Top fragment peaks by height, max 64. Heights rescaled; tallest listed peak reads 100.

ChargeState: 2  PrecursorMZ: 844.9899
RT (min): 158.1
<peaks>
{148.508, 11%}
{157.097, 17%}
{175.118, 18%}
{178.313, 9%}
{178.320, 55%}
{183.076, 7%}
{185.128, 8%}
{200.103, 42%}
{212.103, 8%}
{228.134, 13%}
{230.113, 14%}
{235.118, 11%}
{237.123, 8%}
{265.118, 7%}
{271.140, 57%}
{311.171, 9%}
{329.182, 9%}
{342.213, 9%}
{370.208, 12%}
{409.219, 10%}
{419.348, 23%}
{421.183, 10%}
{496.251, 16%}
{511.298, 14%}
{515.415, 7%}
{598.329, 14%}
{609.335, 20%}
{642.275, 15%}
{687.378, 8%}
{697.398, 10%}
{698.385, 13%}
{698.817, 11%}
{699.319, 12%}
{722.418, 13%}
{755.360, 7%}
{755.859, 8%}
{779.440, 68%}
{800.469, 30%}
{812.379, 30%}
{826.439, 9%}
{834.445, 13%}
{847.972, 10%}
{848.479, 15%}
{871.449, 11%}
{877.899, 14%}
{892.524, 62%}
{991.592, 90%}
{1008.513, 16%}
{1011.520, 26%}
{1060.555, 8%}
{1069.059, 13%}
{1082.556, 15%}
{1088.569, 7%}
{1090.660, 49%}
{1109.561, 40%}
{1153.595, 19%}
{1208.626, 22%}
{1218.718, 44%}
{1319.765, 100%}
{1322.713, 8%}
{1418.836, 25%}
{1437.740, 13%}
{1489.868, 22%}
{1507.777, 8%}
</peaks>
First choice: AQAVTQVVLGILSYAR
ID confidence: very strong, 99%
Alternatives: n/a
Modified residues: none
Monoisotopic mass: 1687.9621 Da
Backbone bonds with an ion: 13 of 15
Labelled peaks: y1 at 175.12, y3 at 409.22, y4 at 496.25, y5 at 609.34, y6 at 722.42, y7 at 779.44, y8 at 892.52, y9 at 991.59, y10 at 1090.66, y11 at 1218.72, y12 at 1319.77, y13 at 1418.84, y14 at 1489.87, b2 at 200.10, b3 at 271.14, b4 at 370.21, b7 at 698.39, y15-H2O++ at 800.47, b2-NH3 at 183.08, a4 at 342.21, internal-TQ-H2O at 212.10, internal-QV at 228.13, internal-TQ at 230.11, internal-VTQ-H2O at 311.17, internal-VTQ at 329.18

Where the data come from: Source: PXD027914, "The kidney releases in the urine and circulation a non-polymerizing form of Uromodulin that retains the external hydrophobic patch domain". The sample: organism: Homo sapiens; method: Orbitrap Fusion Lumos, trypsin digest, EThcD. Proteins were proteolysed with trypsin. The spectra were recorded with HCD fragmentation.